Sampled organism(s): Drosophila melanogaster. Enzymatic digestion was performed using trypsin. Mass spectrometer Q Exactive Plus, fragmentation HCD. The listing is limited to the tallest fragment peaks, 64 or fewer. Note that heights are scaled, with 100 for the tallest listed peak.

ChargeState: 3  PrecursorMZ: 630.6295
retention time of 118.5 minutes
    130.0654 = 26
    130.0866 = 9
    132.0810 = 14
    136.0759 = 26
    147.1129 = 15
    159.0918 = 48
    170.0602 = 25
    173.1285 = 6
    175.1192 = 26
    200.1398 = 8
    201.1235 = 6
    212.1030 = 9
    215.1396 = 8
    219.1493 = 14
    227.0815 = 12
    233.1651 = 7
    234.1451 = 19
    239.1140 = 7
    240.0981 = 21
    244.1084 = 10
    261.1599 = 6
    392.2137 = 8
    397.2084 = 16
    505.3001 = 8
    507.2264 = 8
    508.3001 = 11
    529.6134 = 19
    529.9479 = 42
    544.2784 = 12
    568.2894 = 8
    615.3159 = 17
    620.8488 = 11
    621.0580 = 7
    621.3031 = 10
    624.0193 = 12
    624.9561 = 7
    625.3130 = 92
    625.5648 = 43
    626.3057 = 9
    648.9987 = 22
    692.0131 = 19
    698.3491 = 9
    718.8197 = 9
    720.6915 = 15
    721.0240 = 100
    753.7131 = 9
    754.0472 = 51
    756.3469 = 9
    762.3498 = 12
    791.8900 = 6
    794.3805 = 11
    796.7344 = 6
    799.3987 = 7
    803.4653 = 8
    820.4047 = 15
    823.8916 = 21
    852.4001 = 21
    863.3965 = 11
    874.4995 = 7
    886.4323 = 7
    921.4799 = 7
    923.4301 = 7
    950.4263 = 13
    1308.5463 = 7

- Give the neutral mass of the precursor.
  The value is 1888.867 Da, the product of (m/z − 1.00728) and 3.

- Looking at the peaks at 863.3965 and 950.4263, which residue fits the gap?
  The separation is 87.0298, consistent with serine (S) at residue mass 87.0320.

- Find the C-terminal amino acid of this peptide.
  Lysine, K.

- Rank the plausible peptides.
  #1 WGPLKDNESTM[Oxidation]AFYSK (0.99)

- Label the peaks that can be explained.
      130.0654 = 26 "none"
    130.0866 = 9 "y1-NH3"
    132.0810 = 14 "none"
    136.0759 = 26 "imm(Y)"
    147.1129 = 15 "y1"
    159.0918 = 48 "imm(W)"
    170.0602 = 25 "none"
    173.1285 = 6 "none"
    175.1192 = 26 "none"
    200.1398 = 8 "none"
    201.1235 = 6 "none"
    212.1030 = 9 "none"
    215.1396 = 8 "none"
    219.1493 = 14 "none"
    227.0815 = 12 "none"
    233.1651 = 7 "none"
    234.1451 = 19 "y2"
    239.1140 = 7 "none"
    240.0981 = 21 "none"
    244.1084 = 10 "b2"
    261.1599 = 6 "none"
    392.2137 = 8 "none"
    397.2084 = 16 "y3"
    505.3001 = 8 "none"
    507.2264 = 8 "none"
    508.3001 = 11 "none"
    529.6134 = 19 "none"
    529.9479 = 42 "none"
    544.2784 = 12 "y4"
    568.2894 = 8 "none"
    615.3159 = 17 "y5"
    620.8488 = 11 "none"
    621.0580 = 7 "none"
    621.3031 = 10 "none"
    624.0193 = 12 "none"
    624.9561 = 7 "prec-NH3^3"
    625.3130 = 92 "none"
    625.5648 = 43 "none"
    626.3057 = 9 "none"
    648.9987 = 22 "none"
    692.0131 = 19 "none"
    698.3491 = 9 "y6-CH4SO"
    718.8197 = 9 "y12^2"
    720.6915 = 15 "none"
    721.0240 = 100 "none"
    753.7131 = 9 "none"
    754.0472 = 51 "none"
    756.3469 = 9 "none"
    762.3498 = 12 "y6"
    791.8900 = 6 "y14-CH4SO^2"
    794.3805 = 11 "b7-NH3"
    796.7344 = 6 "none"
    799.3987 = 7 "y7-CH4SO"
    803.4653 = 8 "none"
    820.4047 = 15 "y15-CH4SO^2"
    823.8916 = 21 "y14^2"
    852.4001 = 21 "y15^2"
    863.3965 = 11 "y7"
    874.4995 = 7 "none"
    886.4323 = 7 "y8-CH4SO"
    921.4799 = 7 "none"
    923.4301 = 7 "b8-NH3"
    950.4263 = 13 "y8"
    1308.5463 = 7 "y11"
Likely also present: NRPQEMQEAANILSASK (3+, m/z 629.65): 392.2137 [y4], 505.3001 [y5], 756.3469 [b6], 803.4653 [y8], 874.4995 [y9]